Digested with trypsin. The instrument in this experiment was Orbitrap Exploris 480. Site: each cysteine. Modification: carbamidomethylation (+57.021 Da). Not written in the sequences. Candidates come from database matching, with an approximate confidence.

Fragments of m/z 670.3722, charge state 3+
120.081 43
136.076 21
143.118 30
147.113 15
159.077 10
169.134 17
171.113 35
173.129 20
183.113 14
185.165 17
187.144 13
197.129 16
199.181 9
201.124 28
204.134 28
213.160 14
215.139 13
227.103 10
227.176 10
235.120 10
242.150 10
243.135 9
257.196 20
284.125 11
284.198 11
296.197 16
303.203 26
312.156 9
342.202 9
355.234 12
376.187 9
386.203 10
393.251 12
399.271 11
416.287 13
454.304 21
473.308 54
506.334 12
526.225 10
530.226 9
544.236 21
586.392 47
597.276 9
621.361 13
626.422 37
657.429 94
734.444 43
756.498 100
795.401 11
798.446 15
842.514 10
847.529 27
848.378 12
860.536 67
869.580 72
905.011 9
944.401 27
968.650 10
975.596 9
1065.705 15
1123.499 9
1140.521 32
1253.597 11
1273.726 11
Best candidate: GTNDGVAVDDPVIVALGLVGK, 0.90
Molecular formula: C88H149N23O30
Theoretical neutral mass: 2008.0841 Da
Error: +5.3 ppm
Explained intensity: 56%
Bonds covered: 13 of 20
Order taken from the database: G1-T2, N3-V6, A7-D10
Explained peaks: 143.118 internal VA-CO; 147.113 y1; 159.077 b2; 169.134 internal PV-CO; 171.113 internal VA; 185.165 internal VI-CO; 197.129 internal PV; 204.134 y2; 213.160 internal VI; 242.150 internal ALG; 284.198 internal IVA; 303.203 y3; 312.156 internal DPV; 355.234 internal ALGL; 416.287 y4; 473.308 y5; 526.225 b6-H2O; 544.236 b6; 586.392 y6; 657.429 y7; 756.498 y8; 869.580 y9; 944.401 b10; 968.650 y10; 1065.705 y11; 1123.499 b12-NH3; 1140.521 b12; 1253.597 b13